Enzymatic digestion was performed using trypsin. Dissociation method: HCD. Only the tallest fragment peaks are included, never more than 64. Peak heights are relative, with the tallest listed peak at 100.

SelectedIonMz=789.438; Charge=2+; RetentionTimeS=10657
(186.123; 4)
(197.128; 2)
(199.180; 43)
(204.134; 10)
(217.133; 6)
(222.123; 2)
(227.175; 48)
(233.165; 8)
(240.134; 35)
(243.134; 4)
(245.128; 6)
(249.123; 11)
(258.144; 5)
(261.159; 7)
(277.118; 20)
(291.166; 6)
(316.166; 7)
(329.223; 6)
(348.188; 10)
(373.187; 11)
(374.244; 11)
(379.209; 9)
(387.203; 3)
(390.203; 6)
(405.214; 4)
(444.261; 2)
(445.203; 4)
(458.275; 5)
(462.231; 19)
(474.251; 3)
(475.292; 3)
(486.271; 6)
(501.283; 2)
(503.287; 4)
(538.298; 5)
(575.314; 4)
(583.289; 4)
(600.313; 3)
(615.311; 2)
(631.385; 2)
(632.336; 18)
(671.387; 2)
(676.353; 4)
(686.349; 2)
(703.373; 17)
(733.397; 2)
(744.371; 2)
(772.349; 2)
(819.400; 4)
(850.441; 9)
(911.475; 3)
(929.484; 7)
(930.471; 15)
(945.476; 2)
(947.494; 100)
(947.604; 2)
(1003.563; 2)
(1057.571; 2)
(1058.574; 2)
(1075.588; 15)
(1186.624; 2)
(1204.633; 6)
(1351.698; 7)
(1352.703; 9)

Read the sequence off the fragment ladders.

The precursor ion (m/z 789.438, charge 2+) has a neutral mass of 1576.861 Da.

y series, reading in from the C-terminus, initial value water plus a proton (19.018):
y2 204.134: +185.116 = possibly G + K
y3 291.166: +87.032 = S
y4 348.188: +57.022 = G
y5 462.231: +114.043 = N
y6 575.314: +113.083 = L/I
y7 632.336: +57.022 = G
y8 703.373: +71.037 = A
y9 850.441: +147.068 = F
y10 947.494: +97.053 = P
y11 1075.588: +128.094 = K
y12 1204.633: +129.045 = E
y13 1351.698: +147.065 = F
Delta (MH+ - last y): 226.17 = a gap consistent with L/I + L/I

Here is the b series, read from the N-terminus and starting from a proton (1.007):
b2 227.175: +226.168 = a gap consistent with L/I + L/I
b3 374.244: +147.069 = F
b4 503.287: +129.043 = E
b5 631.385: +128.098 = K
b 1003.563: +372.178 = a gap consistent with W + W

Result: [226.168]FEKPFAGLNGS[185.116], incomplete where a mass is shown. Each L may be isoleucine.

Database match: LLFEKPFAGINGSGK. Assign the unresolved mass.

LL weighs 226.168, for the gap of 226.168.
GK weighs 185.116, for the gap of 185.116.
Calculated mass 1576.861 Da; observed 1576.861 Da.

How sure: 99%
Peak labels: y2-H2O = 186.12 | a2 = 199.18 | y2 = 204.13 | internal-PF-CO = 217.13 | b2 = 227.18 | internal-LF-CO = 233.17 | internal-EK-H2O = 240.13 | internal-PF = 245.13 | internal-FE-CO = 249.12 | internal-EK = 258.14 | internal-LF = 261.16 | internal-FE = 277.12 | y3 = 291.17 | internal-PFA = 316.17 | y4 = 348.19 | internal-PFAG = 373.19 | b3 = 374.24 | internal-FEK-H2O = 387.20 | internal-LFE = 390.20 | internal-FEK = 405.21 | internal-KPFA = 444.26 | y5-NH3 = 445.20 | y5 = 462.23 | y10^2 = 474.25 | a4 = 475.29 | internal-PFAGI = 486.27 | b4 = 503.29 | y11^2 = 538.30 | y6 = 575.31 | internal-PFAGIN = 600.31 | y7-NH3 = 615.31 | b5 = 631.39 | y7 = 632.34 | y13^2 = 676.35 | y8-NH3 = 686.35 | y8 = 703.37 | y9 = 850.44 | y10-H2O = 929.48 | y10-NH3 = 930.47 | y10 = 947.49 | b9 = 1003.56 | y11-H2O = 1057.57 | y11-H2O+i = 1058.57 | y11 = 1075.59 | y12-H2O = 1186.62 | y12 = 1204.63 | y13 = 1351.70 | y13+i = 1352.70